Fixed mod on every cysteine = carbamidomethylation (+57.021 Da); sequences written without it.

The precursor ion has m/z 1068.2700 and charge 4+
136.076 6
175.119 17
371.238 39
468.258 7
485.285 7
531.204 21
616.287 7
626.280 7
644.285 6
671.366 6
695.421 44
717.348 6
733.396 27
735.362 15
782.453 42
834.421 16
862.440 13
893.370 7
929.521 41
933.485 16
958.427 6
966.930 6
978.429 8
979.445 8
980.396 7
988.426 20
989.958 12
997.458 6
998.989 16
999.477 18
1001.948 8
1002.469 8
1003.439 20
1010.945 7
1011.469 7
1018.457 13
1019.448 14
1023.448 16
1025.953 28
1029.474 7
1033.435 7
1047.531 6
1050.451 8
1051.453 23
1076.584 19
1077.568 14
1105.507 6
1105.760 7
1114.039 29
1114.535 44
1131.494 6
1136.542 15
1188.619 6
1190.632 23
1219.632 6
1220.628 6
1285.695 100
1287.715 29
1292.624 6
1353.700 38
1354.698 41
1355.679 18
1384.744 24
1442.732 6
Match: GSTFQSTTGHCVHMRGLPYRATENDIYNFFSPLNPVR
Certainty: 0.90
Monoisotopic mass: 4269.0273 Da
Explained intensity: 32%
Cleavages seen: 10 of 36
Protein match: Heterogeneous nuclear ribonucleoprotein H (HNRNPH1, P31943)
Location: 280-316
Annotated peaks:
| m/z | ion |
|---|---|
| 136.08 | imm Y |
| 175.12 | y1 |
| 371.24 | y3 |
| 468.26 | y4-NH3 |
| 485.29 | y4 |
| 695.42 | y6 |
| 782.45 | y7 |
| 929.52 | y8 |
| 998.99 | y17^2 |
| 1076.58 | y9 |
| 1190.63 | y10 |
| 1353.70 | y11 |
| 1354.70 | y11 M+1 |

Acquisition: Species sampled: Homo sapiens. Sample conditions: run type: fraction series; strain: HEK293; material: cells; fraction: 07. Precursors were fragmented using HCD.